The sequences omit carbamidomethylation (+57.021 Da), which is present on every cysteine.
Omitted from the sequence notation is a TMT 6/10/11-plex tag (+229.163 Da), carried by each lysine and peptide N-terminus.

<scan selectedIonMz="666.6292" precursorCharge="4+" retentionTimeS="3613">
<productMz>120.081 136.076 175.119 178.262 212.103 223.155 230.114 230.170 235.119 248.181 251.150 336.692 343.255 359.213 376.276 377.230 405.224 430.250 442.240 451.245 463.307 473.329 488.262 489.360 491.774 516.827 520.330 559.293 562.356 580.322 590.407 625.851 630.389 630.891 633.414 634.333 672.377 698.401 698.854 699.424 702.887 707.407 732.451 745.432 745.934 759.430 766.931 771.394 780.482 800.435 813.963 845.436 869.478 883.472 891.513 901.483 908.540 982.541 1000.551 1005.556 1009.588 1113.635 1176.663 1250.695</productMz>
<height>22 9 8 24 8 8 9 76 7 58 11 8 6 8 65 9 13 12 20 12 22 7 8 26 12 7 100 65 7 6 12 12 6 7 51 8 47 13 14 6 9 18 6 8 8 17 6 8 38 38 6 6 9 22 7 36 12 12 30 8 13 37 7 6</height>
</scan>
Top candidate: EAELQTVLHPGLHTQFLGSK
Confidence: secure
Could also be: n/a
Mods: only the fixed ones | Formula: C115[13C]8H197N29[15N]2O34 | Intensity explained: 72% | Bonds covered: 18 of 19 | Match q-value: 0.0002 | From protein: FAST kinase domain-containing protein 4 (Tbrg4, G3HMC7) | Position in protein: 422-441 | Organism: Cricetulus griseus | Order not shown by the fragments: P10-G11
Fragment matches:
| m/z | ion |
|---|---|
| 120.081 | imm F |
| 212.103 | internal QT-H2O |
| 223.155 | y2-H2O++ |
| 230.114 | internal QT |
| 230.170 | cleaved tag |
| 235.119 | internal HP |
| 251.150 | internal LH |
| 359.213 | b1 |
| 376.276 | y1 |
| 405.224 | internal LHPG |
| 430.250 | b2 |
| 463.307 | y2 |
| 520.330 | y3 |
| 559.293 | b3 |
| 625.851 | b9++ |
| 633.414 | y4 |
| 634.333 | internal PGLHTQ |
| 672.377 | b4 |
| 698.401 | y11-H2O++ |
| 702.887 | b11++ |
| 707.407 | y11++ |
| 759.430 | b12++ |
| 766.931 | y12-H2O++ |
| 780.482 | y5 |
| 800.435 | b5 |
| 869.478 | b14-H2O++ |
| 883.472 | b6-H2O |
| 891.513 | y6-NH3 |
| 901.483 | b6 |
| 908.540 | y6 |
| 982.541 | b7-H2O |
| 1000.551 | b7 |
| 1009.588 | y7 |
| 1113.635 | b8 |
| 1250.695 | b9 |

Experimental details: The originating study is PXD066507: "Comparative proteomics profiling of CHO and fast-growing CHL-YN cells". Organism(s): Cricetulus griseus. RIPA lysis, DTT/iodoacetamide, SP3 cleanup, on-bead trypsin digestion, TMT10plex labelling, pooling, basic reversed-phase fractionation into 24 fractions; nanoLC C18 90 min gradient, Orbitrap Fusion Lumos, data-dependent top-15 HCD MS2. The sample: tmt channels: CHO-K1-IgG cells, CHL-YN-IgG cells, lung tissue (triplicates); fraction: 12. Protease: trypsin. Instrument: Orbitrap Fusion Lumos (fragmentation by HCD).